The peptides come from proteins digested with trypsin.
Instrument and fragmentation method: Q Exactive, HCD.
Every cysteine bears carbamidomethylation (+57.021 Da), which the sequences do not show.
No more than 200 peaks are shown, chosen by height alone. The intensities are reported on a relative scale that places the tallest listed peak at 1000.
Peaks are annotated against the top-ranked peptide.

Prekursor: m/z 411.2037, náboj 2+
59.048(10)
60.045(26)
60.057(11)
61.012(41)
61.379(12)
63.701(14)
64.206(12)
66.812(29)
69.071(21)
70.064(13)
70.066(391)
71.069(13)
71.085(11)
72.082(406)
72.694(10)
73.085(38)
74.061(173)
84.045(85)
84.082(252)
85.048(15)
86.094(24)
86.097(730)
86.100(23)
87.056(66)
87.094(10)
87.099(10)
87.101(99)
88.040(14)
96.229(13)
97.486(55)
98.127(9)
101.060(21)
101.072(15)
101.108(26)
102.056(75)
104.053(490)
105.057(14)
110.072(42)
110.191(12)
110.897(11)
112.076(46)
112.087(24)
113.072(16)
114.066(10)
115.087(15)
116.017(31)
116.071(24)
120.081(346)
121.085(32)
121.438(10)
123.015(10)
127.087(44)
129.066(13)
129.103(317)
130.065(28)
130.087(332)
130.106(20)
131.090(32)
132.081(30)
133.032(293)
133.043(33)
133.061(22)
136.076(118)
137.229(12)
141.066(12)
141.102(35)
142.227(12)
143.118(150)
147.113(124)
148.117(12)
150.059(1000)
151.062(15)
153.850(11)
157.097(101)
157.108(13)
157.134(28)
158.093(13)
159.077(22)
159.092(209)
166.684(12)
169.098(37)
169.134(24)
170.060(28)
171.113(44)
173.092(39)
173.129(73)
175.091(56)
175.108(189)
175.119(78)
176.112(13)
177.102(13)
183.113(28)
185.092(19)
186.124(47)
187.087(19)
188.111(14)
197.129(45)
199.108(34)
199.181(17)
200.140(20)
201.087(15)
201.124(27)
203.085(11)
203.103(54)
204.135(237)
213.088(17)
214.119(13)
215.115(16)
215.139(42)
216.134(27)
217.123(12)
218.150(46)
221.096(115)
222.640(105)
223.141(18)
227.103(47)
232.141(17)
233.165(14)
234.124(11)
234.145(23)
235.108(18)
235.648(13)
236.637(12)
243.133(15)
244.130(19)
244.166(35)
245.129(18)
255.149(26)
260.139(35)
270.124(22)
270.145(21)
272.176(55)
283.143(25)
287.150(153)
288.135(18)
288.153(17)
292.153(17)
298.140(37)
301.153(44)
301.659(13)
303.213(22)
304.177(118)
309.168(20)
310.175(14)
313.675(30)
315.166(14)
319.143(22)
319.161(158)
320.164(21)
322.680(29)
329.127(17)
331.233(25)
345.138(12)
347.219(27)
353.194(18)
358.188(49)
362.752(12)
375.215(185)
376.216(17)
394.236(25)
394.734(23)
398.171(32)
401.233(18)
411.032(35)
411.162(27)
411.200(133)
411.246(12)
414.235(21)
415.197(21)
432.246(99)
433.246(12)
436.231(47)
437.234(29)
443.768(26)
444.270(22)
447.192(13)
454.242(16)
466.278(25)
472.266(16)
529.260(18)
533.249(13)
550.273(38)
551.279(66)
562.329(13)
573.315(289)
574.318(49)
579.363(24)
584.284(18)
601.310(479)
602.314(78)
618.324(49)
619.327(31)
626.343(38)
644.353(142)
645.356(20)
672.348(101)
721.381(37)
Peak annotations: 70.07 P immonium | 71.07 P immonium+i | 84.05 E-H2O immonium | 85.05 E-H2O immonium+i | 102.06 E immonium | 104.05 M immonium | 105.06 M immonium+i | 112.09 R-NH3 immonium | 120.08 F immonium | 121.09 F immonium+i | 150.06 y(1) | 151.06 y(1)+i | 203.09 y(2)-H2O | 221.10 y(2) | 236.64 b(4)^2 | 287.15 b(2)-NH3 | 288.15 b(2)-NH3+i | 292.15 b(5)-H2O^2 | 298.14 int APE | 304.18 b(2) | 347.22 a(3) | 358.19 b(3)-NH3 | 375.22 b(3) | 376.22 b(3)+i | 411.20 prec^2 | 444.27 a(4) | 447.19 y(4) | 454.24 int RAPE | 472.27 b(4) | 573.32 a(5) | 574.32 a(5)+i | 584.28 b(5)-NH3 | 601.31 b(5) | 602.31 b(5)+i | 644.35 a(6) | 645.36 a(6)+i | 672.35 b(6)
Likeliest peptide: FRAPEAM - favoured
Precursor neutral mass: 820.393 Da